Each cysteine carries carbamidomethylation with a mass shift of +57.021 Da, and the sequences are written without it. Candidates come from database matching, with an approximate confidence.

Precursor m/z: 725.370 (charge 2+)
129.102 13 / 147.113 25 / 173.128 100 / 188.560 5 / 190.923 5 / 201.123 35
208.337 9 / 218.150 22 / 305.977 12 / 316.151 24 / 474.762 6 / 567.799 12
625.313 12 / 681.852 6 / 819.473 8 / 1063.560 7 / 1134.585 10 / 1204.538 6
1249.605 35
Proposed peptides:
* SLDADEFRQGLAK	99%
Monoisotopic mass: 1448.7260 Da | Explained intensity: 89% | Backbone bonds with an ion: 8 of 12 | Source protein: Calcyphosin (CAPS, Q13938) | Organism: Homo sapiens | Observed mass: 1448.725 Da | Order not fixed by the main ion series: F7-L11
Identified fragments: y1-H2O at 129.102 | y1 at 147.113 | a2 at 173.128 | b2 at 201.123 | y2 at 218.150 | b3 at 316.151 | y8^2 at 474.762 | y10^2 at 567.799 | y11^2 at 625.313 | y12^2 at 681.852 | y7 at 819.473 | y9 at 1063.560 | y10 at 1134.585 | y11 at 1249.605

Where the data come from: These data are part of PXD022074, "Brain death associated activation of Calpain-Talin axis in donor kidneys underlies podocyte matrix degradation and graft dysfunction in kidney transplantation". Species sampled: Homo sapiens. The digestion used trypsin. Acquired on Q Exactive HF.